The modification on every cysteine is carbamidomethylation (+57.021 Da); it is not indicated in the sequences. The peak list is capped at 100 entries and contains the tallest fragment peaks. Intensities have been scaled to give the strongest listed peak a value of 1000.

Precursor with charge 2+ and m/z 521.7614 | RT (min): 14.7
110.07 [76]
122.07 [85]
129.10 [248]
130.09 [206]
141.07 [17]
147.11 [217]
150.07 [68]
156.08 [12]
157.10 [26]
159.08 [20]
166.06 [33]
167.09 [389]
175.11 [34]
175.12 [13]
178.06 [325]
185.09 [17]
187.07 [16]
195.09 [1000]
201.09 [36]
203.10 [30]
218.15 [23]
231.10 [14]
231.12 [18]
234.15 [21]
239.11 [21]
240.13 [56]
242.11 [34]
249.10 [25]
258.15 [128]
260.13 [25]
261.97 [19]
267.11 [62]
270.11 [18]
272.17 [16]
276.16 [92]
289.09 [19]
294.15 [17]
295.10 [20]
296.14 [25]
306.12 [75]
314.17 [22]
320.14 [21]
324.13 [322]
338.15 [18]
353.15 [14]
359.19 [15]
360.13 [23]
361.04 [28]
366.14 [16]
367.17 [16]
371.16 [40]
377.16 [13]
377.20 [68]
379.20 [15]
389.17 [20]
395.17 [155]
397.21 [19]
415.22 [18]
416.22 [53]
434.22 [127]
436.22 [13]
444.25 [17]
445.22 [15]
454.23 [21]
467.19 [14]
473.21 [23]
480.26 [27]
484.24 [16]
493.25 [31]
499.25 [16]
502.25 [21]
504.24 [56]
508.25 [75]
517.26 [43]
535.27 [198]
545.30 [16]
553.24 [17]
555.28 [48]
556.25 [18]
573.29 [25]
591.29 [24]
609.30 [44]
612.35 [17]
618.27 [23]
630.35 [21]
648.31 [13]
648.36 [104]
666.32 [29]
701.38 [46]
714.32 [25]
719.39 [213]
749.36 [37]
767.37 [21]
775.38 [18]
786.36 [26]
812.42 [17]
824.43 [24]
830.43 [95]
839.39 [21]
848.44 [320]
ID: GHEALTGTEK
Probability correct: 99%
Also possible: nothing close
Elemental formula: C43H71N13O17
Calculated monoisotopic mass: 1041.5091 Da
Precursor error: -0.8 ppm
Share of listed intensity explained: 77%
Bonds covered: 9 of 9
Protein: Myelin proteolipid protein (PLP1, P60201)
Organism: Homo sapiens
Neutral mass: 1041.508 Da
Order not fixed by the main ion series: none
Marked peaks:
y1: 147.11
y2: 276.16
y3: 377.20
y4: 434.22
y5: 535.27
y6: 648.36
y7: 719.39
y8: 848.44
y9^2: 493.25
b2: 195.09
b3: 324.13
b4: 395.17
b5: 508.25
b6: 609.30
b7: 666.32
b8: 767.37
y1-H2O: 129.10
y1-NH3: 130.09
y2-H2O: 258.15
y3-H2O: 359.19
y4-H2O: 416.22
y5-H2O: 517.26
y6-H2O: 630.35
y7-H2O: 701.38
y8-H2O: 830.43
y9-H2O^2: 484.24
b3-H2O: 306.12
b4-H2O: 377.16
b6-H2O: 591.29
b7-H2O: 648.31
b8-H2O: 749.36
a2: 167.09
a3: 296.14
a4: 367.17
a5: 480.26
internal TG-H2O: 141.07
internal TG: 159.08
internal EA: 201.09
internal TE-CO: 203.10
internal TE: 231.10
internal HE-CO: 239.11
internal TGT-H2O: 242.11
internal HE-H2O: 249.10
internal TGT: 260.13
internal HE: 267.11
internal EAL: 314.17
internal HEA-H2O: 320.14
internal HEA: 338.15
internal TGTE: 389.17
internal EALT: 415.22
imm. H: 110.07

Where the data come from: Source species: Homo sapiens. The method of fragmentation was HCD.